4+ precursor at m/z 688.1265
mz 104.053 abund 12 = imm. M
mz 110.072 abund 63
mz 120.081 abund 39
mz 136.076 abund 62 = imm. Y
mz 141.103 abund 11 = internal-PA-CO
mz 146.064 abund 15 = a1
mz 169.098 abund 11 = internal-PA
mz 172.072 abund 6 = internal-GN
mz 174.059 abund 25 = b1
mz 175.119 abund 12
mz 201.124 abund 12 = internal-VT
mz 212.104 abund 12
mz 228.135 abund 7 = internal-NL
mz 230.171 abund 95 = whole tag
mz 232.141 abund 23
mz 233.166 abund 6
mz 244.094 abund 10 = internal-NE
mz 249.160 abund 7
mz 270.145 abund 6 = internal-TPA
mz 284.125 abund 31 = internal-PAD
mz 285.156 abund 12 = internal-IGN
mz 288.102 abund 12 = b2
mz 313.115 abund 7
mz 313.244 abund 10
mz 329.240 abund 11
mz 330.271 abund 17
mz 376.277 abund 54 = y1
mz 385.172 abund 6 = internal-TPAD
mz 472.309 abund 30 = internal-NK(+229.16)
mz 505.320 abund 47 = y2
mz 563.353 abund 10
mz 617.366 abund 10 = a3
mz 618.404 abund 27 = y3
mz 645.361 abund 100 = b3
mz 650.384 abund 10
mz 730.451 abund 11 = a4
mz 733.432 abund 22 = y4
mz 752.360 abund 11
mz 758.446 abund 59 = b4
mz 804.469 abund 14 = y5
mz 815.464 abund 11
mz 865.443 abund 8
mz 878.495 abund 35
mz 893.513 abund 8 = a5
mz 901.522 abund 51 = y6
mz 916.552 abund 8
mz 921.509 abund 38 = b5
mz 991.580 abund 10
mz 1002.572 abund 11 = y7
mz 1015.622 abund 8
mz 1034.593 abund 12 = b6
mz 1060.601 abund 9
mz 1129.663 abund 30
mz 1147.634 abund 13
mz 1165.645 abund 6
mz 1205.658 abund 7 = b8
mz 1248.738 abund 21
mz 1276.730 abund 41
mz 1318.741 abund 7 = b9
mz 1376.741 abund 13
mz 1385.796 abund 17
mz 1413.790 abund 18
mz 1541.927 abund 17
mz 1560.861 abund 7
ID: (+42.01)-MNK(+229.16)LYIGNLNESVTPADLEK(+229.16)
Assignment confidence: confident, 99%
Modified residues: acetylation on the N-terminus, a TMT 6/10/11-plex tag on K3 and a TMT 6/10/11-plex tag on K20
Calculated mass: 2748.4774 Da
Precursor mass error: -0.2 ppm
Intensity explained: 62%
Bond coverage: 15 of 19
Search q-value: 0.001
Protein match: Insulin-like growth factor 2 mRNA-binding protein 1 (IGF2BP1, Q9NZI8)
Protein positions: 1-20
Taxon: Homo sapiens
Observed mass: 2748.477 Da

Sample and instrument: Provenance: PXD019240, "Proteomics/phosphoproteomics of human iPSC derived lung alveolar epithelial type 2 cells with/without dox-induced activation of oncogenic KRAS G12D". In terms of species, the sample is from Homo sapiens. The sample: strain: iPSC line with NKX2-1 GFP and SFTPC tdTomato reporters; material: iPSC-derived alveolar epithelial type 2 cells; genotype: doxycycline-inducible KRAS G12D in AAVS1; extract: whole proteome; tmt mix: doxycycline vs vehicle. The peptides come from proteins digested with trypsin. The data come from Q Exactive HF-X. Processing: isotope clusters collapsed and converted to charge 1; other peaks left as measured.